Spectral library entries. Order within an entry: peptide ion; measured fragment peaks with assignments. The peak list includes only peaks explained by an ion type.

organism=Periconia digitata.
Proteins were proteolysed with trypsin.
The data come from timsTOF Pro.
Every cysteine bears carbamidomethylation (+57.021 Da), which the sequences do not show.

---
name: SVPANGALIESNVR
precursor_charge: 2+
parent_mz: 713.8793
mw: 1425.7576
x: [524.279, 604.298, 717.381, 830.463, 901.510, 958.526, 1072.570, 1143.606, 1223.636, 1240.662]
abundance: [0.039, 0.081, 0.100, 0.159, 0.040, 0.100, 0.064, 0.042, 0.147, 1.000]
ion: ["int. PANGAL", "y(5)", "y(6)", "y(7)", "y(8)", "y(9)", "y(10)", "y(11)", "y(12)-NH3", "y(12)"]
Est. probability: 0.99

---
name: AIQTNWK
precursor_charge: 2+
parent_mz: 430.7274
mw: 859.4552
x: [447.233, 548.279, 658.323, 659.311, 676.333]
abundance: [0.085, 0.352, 0.153, 0.439, 1.000]
ion: ["y(3)", "y(4)", "y(5)-H2O", "y(5)-NH3", "y(5)"]
Est. probability: 0.90